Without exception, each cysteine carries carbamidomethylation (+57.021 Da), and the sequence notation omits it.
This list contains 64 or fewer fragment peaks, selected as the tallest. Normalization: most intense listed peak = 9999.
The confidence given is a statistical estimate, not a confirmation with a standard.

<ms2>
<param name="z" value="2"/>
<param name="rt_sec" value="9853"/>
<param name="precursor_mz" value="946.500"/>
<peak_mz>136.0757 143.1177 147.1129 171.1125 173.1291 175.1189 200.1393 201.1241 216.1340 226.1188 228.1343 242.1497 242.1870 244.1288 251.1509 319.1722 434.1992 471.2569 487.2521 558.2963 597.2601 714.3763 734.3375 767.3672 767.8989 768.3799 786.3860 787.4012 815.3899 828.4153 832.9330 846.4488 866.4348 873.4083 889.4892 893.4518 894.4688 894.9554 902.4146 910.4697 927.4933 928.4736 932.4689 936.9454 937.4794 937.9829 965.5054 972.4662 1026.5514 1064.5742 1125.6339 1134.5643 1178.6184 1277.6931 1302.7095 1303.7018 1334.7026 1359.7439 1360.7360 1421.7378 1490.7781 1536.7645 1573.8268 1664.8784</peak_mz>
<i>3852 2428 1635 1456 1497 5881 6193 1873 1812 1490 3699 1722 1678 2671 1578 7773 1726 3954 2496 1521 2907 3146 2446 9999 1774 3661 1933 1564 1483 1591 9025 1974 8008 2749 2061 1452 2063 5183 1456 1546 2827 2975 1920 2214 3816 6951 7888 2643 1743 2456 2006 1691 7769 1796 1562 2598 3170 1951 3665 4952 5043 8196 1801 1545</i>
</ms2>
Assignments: {"y1": 175.1189, "y3": 319.1722, "y4": 434.1992, "y5": 597.2601, "y7": 767.3672, "y8": 866.4348, "y9": 965.5054, "y10": 1064.5742, "y11": 1178.6184, "y12": 1277.6931, "y13": 1334.7026, "y14": 1421.7378, "y15": 1536.7645, "y16": 1664.8784, "y16^2": 832.9330, "b2": 228.1343, "b4": 471.2569, "b5": 558.2963, "b7": 714.3763, "b8": 828.4153, "b9": 927.4933, "b10": 1026.5514, "b11": 1125.6339, "b15": 1573.8268, "b9-17": 910.4697, "a2": 200.1393, "parent-18^2": 937.4794, "parent-17^2": 937.9829, "internal GL-28": 143.1177, "internal GL": 171.1125, "internal KD-28": 216.1340, "internal LK": 242.1870, "internal KD": 244.1288, "Imm-Y": 136.0757}
Suggested sequence: NLKDSGVNVVVGLYDGSR
Posterior probability: 99%
Also possible: n/a
Modified residues: none; Chemical formula: C81H134N24O28; Share of listed intensity explained: 67%; Measured neutral mass: 1890.985 Da; Termini: one end was not made by the enzyme; Order not fixed by the main ion series: N1-L2, G12-L13, G16-S17

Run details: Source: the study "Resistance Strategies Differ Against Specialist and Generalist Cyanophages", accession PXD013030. Experimental condition: organism: Synechococcus; treatment: cyanophage infection. Digestion was done with trypsin. How were the spectra acquired? On Q Exactive, using HCD.